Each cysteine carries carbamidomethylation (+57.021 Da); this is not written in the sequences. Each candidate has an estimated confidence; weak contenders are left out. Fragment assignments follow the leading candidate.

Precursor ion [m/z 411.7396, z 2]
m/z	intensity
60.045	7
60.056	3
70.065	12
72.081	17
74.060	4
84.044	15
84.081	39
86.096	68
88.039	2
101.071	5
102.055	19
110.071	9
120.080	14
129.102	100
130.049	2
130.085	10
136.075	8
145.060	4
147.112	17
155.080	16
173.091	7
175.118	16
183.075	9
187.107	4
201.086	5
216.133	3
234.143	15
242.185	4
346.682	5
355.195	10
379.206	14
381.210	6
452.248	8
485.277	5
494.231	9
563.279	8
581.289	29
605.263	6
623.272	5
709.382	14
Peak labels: 129.102 = y1-18 | 86.096 = imm L/I | 84.081 = imm K-17 | 581.289 = y5 | 102.055 = imm E | 147.112 = y1 | 84.044 = imm E-18 | 234.143 = y2 | 120.080 = imm F | 709.382 = y6 | 355.195 = y6^2 | 130.085 = y1-17 | 452.248 = y4 | 563.279 = y5-18 | 60.045 = imm S | 381.210 = y3 | 346.682 = y6-17^2 | 242.185 = b2 | 216.133 = y2-18
Assignment: LKEAFSK - near certain
Modified residues: none; Formula: C38H63N9O11; From protein: Aquaporin-4 (Aqp4, P55088); Position in protein: 262-268; Protein's organism: Mus musculus; Neutral mass: 821.465 Da; Order not fixed by the main ion series: none

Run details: Organism of origin: Mus musculus. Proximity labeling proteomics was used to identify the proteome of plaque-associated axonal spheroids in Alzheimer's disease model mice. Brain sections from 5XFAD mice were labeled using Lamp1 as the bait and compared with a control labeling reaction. Conditions of this sample: treatment: proximity labeling with Lamp1 bait. enzyme=trypsin. The peptide ions were fragmented by HCD; the mass spectrometer was Q Exactive.